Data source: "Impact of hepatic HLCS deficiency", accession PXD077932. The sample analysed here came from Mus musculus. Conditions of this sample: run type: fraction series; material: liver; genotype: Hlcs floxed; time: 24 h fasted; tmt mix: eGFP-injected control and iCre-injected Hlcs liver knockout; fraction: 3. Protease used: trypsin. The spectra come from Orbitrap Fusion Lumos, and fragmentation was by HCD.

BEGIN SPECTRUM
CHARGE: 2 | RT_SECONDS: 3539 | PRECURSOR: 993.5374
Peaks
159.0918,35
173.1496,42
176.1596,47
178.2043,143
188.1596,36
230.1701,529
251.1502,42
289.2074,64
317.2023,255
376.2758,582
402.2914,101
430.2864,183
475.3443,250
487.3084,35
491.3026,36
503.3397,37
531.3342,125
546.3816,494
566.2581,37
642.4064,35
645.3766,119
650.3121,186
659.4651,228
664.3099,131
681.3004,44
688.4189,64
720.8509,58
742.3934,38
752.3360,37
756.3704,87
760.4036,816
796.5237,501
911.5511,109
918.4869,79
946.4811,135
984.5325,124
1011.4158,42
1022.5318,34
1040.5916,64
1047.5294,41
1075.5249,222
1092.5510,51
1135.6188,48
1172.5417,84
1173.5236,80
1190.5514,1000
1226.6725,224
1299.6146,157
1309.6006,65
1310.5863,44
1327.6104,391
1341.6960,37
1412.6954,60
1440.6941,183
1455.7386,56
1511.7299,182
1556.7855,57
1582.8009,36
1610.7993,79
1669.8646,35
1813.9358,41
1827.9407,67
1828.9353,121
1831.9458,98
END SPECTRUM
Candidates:
- [+229.1629]-SLTNDWEDHLAVK[+229.1629] 0.99
Modified residues: a TMT 6/10/11-plex tag on the N-terminus and a TMT 6/10/11-plex tag on K13 | Molecular formula: C83[13C]8H142N20[15N]2O27 | Calculated monoisotopic mass: 1985.0624 Da | Backbone bonds with an ion: 12 of 12 | Observed mass: 1985.060 Da
Peak labels:
b8: 1190.55
b5: 760.40
y1: 376.28
tag ion: 230.17
y5: 796.52
y3: 546.38
b9: 1327.61
b1: 317.20
y2: 475.34
y4: 659.47
y8: 1226.67
b7: 1075.52
b10: 1440.69
b2: 430.29
b11: 1511.73
a9: 1299.61
b6: 946.48
b9^2: 664.31
b3: 531.33
prec-H2O^2: 984.53
b4: 645.38
y6: 911.55
a2: 402.29
b11^2: 756.37
b8-H2O: 1172.54
b8-NH3: 1173.52
a6: 918.49
b12: 1610.80
b9-H2O: 1309.60
y7: 1040.59
a1: 289.21
a10: 1412.70
b10^2: 720.85
y11: 1556.79
y10: 1455.74
b9-NH3: 1310.59
internal-HL: 251.15
a7: 1047.53
b5-H2O: 742.39
y9: 1341.70
a3: 503.34
a12: 1582.80
Imm-W: 159.09
y12: 1669.86